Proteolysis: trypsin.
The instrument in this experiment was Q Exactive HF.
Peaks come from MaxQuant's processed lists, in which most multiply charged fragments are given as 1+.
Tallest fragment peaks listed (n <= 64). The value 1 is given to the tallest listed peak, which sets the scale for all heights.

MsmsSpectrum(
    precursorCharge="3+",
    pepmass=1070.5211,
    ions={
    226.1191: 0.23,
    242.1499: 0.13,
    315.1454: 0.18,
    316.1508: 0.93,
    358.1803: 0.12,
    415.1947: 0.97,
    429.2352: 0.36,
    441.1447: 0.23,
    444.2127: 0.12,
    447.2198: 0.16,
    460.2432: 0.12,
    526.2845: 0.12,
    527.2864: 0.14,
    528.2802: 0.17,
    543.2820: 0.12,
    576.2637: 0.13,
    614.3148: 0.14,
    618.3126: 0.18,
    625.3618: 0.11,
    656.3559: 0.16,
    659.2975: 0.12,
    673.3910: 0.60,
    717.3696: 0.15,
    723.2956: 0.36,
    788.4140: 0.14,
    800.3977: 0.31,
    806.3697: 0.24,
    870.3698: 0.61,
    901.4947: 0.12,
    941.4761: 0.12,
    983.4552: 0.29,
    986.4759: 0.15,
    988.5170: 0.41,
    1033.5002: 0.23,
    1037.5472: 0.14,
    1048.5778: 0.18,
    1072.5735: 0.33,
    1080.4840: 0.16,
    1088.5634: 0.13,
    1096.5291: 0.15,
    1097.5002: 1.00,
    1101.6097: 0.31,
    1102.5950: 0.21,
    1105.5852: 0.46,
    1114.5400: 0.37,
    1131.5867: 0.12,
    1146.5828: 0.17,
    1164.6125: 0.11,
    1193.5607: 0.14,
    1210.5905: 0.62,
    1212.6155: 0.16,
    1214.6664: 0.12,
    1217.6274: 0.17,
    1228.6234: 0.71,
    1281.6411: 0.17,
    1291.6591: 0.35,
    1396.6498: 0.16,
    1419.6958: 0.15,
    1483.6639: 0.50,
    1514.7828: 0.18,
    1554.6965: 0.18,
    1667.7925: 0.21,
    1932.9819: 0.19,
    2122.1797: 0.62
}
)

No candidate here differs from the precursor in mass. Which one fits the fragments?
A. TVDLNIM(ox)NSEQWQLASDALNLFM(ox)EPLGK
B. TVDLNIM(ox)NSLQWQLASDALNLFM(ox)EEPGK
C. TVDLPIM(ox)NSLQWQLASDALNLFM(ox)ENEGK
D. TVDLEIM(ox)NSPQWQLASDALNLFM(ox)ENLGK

It is C, TVDLPIM(ox)NSLQWQLASDALNLFM(ox)ENEGK.

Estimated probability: 0.98
Peak labels: 447.2198: y4; 576.2637: y5; 723.2956: y6; 870.3698: y7; 983.4552: y8; 1097.5002: y9; 1210.5905: y10; 1396.6498: y12; 1483.6639: y13; 1554.6965: y14; 1667.7925: y15; 316.1508: b3; 429.2352: b4; 526.2845: b5; 1228.6234: b11; 659.2975: y6-CH4SO; 806.3697: y7-CH4SO; 1033.5002: y9-CH4SO; 1080.4840: y9-NH3; 1146.5828: y10-CH4SO; 1193.5607: y10-NH3; 358.1803: int. PIM(ox)